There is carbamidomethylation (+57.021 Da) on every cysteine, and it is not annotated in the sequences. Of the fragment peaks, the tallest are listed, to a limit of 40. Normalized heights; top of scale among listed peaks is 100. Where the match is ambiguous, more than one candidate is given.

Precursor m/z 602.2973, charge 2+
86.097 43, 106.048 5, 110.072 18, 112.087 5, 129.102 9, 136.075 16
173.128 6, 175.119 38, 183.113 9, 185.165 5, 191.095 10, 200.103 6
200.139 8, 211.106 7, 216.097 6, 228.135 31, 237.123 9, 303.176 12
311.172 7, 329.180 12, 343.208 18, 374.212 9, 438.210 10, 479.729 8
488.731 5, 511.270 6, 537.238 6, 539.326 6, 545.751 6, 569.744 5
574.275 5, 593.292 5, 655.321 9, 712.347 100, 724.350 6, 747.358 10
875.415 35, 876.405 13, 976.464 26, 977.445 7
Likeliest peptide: LNTYGGSHAQR, almost certain, 99%
Modified residues: none; Elemental formula: C50H78N18O17; Monoisotopic mass: 1202.5792 Da; Error: +0.7 ppm; Intensity explained: 78%; Cleavages seen: 9 of 10; Protein match: Tetratricopeptide repeat protein 38 (SRIMR7_06515, A0ABY3YVW4); Neutral mass: 1202.580 Da; Order not fixed by the main ion series: G6-S7
Fragment matches: 86.097 (imm(L/I)), 110.072 (imm(H)), 112.087 (imm(R-NH3)), 136.075 (imm(Y)), 175.119 (y1), 200.103 (int AQ), 200.139 (a2), 211.106 (b2-NH3), 216.097 (int NT), 228.135 (b2), 303.176 (y2), 311.172 (b3-H2O), 329.180 (b3), 374.212 (y3), 438.210 (y8++), 479.729 (y9-H2O++), 488.731 (y9++), 511.270 (y4), 537.238 (y10-NH3++), 545.751 (y10++), 593.292 (p-H2O++), 655.321 (y6), 712.347 (y7), 875.415 (y8), 976.464 (y9)

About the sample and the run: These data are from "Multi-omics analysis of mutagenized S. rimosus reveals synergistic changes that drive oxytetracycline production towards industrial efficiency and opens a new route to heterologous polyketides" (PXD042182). The sample under study is from Streptomyces rimosus subsp. rimosus. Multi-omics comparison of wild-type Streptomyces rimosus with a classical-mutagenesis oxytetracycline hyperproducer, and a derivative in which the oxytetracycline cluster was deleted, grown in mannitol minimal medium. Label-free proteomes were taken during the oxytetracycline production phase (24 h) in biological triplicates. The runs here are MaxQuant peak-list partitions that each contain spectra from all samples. The peptides come from proteins digested with trypsin. The instrument was Q Exactive HF. Note that fragments of known charge are reported as if singly charged.